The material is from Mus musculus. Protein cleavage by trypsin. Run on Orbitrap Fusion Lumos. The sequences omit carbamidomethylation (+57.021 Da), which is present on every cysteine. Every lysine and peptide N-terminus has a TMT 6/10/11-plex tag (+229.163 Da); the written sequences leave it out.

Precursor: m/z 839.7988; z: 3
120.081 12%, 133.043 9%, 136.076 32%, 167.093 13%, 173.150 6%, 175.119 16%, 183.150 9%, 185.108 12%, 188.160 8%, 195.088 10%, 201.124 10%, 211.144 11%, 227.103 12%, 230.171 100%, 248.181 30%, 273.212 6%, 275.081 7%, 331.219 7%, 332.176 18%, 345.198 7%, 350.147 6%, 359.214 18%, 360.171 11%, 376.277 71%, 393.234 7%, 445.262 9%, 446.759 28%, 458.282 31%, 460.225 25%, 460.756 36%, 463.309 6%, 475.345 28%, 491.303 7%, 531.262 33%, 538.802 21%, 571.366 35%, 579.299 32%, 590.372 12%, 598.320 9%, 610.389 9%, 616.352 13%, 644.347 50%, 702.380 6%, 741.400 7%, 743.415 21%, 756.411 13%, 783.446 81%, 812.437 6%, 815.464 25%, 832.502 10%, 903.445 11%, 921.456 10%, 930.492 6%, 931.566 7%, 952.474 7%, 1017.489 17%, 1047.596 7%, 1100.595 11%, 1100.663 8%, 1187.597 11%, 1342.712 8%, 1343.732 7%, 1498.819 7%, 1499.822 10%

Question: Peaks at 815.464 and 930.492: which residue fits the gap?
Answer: Observed difference: 115.028. Matching residue: aspartate (D). Residue mass: 115.027.

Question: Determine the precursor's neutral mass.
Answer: The calculation (m/z − 1.00728) × 3 returns 2516.375 Da.

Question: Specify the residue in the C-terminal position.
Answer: R, arginine.

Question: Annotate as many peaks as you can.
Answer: 175.119 y1 | 702.380 y6 | 815.464 y7 | 930.492 y8 | 1100.595 y10 | 1342.712 y12 | 1498.819 y14 | 359.214 b1 | 458.282 b2 | 571.366 b3 | 783.446 b5 | 460.756 b6²⁺ | 538.802 b8²⁺ | 598.320 y5-NH3 | 741.400 y14-NH3²⁺ | 331.219 a1 | 350.147 PDH internal | 230.171 intact tag | 1499.822 y14 isotope

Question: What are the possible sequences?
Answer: EVLPDHVGVLEGIDLSPEITR
Est. probability: 99%
Other possibilities: none in contention

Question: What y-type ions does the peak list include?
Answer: y1, y6, y7, y8, y10, y12 and y14.

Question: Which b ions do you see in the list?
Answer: b1, b2, b3, b5, b6 and b8.

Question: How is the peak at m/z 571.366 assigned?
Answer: The ion b3 gives the peak at m/z 571.366; it corresponds to the first 3 residues (EVL), charge 1+.

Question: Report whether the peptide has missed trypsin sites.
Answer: None were missed.